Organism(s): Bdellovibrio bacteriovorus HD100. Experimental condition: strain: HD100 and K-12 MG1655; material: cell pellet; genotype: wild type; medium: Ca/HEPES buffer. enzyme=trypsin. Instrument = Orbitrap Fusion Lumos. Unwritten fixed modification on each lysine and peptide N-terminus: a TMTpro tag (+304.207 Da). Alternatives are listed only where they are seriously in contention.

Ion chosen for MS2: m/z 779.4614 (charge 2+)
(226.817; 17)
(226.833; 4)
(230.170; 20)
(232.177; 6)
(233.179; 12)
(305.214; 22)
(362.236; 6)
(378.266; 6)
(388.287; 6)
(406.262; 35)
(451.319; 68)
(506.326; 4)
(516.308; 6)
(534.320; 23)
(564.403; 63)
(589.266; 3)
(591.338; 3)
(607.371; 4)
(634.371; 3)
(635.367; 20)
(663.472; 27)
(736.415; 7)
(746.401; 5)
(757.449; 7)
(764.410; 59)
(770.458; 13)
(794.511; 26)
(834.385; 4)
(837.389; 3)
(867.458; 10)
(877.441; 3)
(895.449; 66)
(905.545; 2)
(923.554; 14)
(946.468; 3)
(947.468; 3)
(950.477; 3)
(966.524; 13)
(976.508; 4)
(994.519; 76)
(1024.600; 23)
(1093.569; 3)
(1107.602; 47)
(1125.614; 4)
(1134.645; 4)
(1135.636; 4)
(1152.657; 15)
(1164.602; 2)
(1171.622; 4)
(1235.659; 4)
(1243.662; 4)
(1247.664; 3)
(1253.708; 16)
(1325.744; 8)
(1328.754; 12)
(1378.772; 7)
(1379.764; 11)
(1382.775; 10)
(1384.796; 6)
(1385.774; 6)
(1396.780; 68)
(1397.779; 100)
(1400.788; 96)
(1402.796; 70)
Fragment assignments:
305.214	whole tag
378.266	a1
406.262	b1
451.319	y1
506.326	a2
516.308	b2-H2O
534.320	b2
564.403	y2
607.371	a3
635.367	b3
663.472	y3
736.415	a4
746.401	b4-H2O
764.410	b4
770.458	p-H2O 2+
794.511	y4
867.458	a5
877.441	b5-H2O
895.449	b5
905.545	y5-H2O
923.554	y5
966.524	a6
976.508	b6-H2O
994.519	b6
1024.600	y6
1107.602	b7
1134.645	y7-H2O
1135.636	y7-NH3
1152.657	y7
Sequences that fit:
1. TQTEMVLK | 0.99
Mods: only the fixed ones
Formula: C56[13C]14H122N12[15N]4O20S
Precursor error: -0.7 ppm
Bonds covered: 7 of 7
From protein: Putative translation initiation inhibitor (tdcF, Q6MM76)
Stretches of unproven order: none